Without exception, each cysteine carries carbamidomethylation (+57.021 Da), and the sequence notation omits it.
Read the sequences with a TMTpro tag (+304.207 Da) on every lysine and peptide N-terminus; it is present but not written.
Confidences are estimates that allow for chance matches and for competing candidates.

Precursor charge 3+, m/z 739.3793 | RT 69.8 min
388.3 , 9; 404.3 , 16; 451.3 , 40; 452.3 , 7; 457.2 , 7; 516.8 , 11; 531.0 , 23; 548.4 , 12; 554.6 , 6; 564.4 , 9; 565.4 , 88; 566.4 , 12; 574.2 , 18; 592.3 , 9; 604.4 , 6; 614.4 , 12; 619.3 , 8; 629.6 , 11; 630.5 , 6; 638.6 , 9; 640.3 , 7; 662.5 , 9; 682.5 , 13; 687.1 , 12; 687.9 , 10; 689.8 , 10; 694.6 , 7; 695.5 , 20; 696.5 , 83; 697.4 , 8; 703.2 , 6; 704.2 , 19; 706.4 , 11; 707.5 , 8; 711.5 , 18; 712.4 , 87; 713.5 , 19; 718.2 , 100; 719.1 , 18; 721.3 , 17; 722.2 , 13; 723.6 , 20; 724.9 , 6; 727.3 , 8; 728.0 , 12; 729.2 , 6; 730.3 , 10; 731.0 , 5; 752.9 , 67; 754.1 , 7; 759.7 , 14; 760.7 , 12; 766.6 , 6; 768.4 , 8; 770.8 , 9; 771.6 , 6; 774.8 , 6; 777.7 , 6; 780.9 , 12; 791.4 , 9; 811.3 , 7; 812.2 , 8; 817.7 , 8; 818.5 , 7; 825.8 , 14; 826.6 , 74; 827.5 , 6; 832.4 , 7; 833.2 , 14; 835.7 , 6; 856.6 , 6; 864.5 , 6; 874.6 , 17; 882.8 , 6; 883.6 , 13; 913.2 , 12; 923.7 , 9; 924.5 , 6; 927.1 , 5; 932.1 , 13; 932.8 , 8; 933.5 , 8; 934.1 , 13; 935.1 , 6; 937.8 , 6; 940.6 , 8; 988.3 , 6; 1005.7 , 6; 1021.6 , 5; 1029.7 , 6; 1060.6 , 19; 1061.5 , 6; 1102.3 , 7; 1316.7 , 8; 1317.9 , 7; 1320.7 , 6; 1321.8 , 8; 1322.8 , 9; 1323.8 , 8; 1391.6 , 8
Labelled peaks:
m/z 404.3: b1
m/z 451.3: y1
m/z 452.3: y1 iso1
m/z 531.0: b6(2+)
m/z 548.4: y2-17
m/z 565.4: y2
m/z 566.4: y2 iso1
m/z 574.2: b7(2+)
m/z 619.3: b3
m/z 696.5: b9(2+)
m/z 712.4: y3
m/z 713.5: y3 iso1
m/z 752.9: b10(2+)
m/z 766.6: b4
m/z 826.6: b11(2+)
m/z 856.6: y11(2+)
m/z 874.6: b12-18(2+)
m/z 883.6: b12(2+)
m/z 940.6: y5
m/z 1060.6: b6
m/z 1061.5: b6 iso1
m/z 1391.6: b9
Leading candidate: VTNM[Oxidation]M[Oxidation]FSEDLFNK - very high
Elemental formula: C85[13C]14H156N18[15N]4O30S2
Theoretical neutral mass: 2215.1150 Da
Precursor mass error: +0.5 ppm
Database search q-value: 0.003
From protein: Interphotoreceptor matrix proteoglycan 2 (IMPG2, Q9BZV3)
Taxon: Homo sapiens
Precursor neutral mass: 2215.116 Da
Order not shown by the fragments: M5-F6

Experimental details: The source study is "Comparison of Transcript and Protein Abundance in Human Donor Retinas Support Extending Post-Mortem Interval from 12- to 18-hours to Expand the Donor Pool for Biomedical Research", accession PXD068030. In terms of species, the sample is from Homo sapiens. Experimental condition: material: retina (macular punch inferior to fovea); mixed in multiplex: post-mortem interval 12 h and 18 h, 7 donors; fraction: high pH fraction 29% acetonitrile. The proteins had been digested by trypsin. The mass spectrometer used was Orbitrap Eclipse, with CID as the fragmentation method. Fragments were measured at unit resolution, so match them within 0.5 m/z.